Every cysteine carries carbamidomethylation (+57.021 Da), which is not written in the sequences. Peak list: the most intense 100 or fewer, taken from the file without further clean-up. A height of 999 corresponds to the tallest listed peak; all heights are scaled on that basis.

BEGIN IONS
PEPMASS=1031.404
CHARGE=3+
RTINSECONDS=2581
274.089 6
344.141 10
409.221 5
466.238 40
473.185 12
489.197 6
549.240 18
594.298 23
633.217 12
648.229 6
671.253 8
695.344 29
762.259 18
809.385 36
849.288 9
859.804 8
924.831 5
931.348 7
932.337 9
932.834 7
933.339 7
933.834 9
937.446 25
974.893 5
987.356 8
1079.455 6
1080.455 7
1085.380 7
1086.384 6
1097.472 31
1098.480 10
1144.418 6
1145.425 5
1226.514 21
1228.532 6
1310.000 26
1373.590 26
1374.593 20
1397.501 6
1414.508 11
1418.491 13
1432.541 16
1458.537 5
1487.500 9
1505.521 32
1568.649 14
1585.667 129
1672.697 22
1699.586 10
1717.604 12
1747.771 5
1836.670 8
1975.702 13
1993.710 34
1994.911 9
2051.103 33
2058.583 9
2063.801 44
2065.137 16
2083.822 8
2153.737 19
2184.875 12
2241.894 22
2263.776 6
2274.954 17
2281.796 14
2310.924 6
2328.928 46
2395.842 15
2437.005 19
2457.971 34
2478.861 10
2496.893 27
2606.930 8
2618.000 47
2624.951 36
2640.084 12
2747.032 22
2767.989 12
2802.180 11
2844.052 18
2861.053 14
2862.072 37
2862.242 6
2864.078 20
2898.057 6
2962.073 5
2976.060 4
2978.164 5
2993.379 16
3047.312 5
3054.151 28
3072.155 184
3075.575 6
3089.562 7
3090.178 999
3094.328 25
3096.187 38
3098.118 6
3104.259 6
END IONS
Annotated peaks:
y3 +SFR	409.22
y4 +G	466.24
y5 +Q	594.30
y6 +T	695.34
y7 +N	809.39
y8 +Q	937.45
y9 +C	1097.47
y9^2	549.24
y16^2	974.89
y24	2864.08
y24^2	1432.54
b3 +DID	344.14
b4 +E	473.19
b5 +C	633.22
b6 +E	762.26
b7 +S	849.29
b10 +GTH	1144.42
b12 +NC	1418.49
b16^2	924.83
y9-18	1079.46
y9-17	1080.46
y10-18	1226.51
y13-18	1585.67
y9+i	1098.48
b10+i	1145.43
Best candidate: DIDECESGTHNCAPDFM(ox)CQNTQGSFR, probable, 90%
Elemental formula: C122H182N38O49S4
Order not shown by the fragments: D1-I2, G8-H10, N11-C12, A13-F16, S24-R26

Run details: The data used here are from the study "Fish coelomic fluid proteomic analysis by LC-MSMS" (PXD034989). The digesting enzyme was trypsin. Acquisition instrument: timsTOF Pro.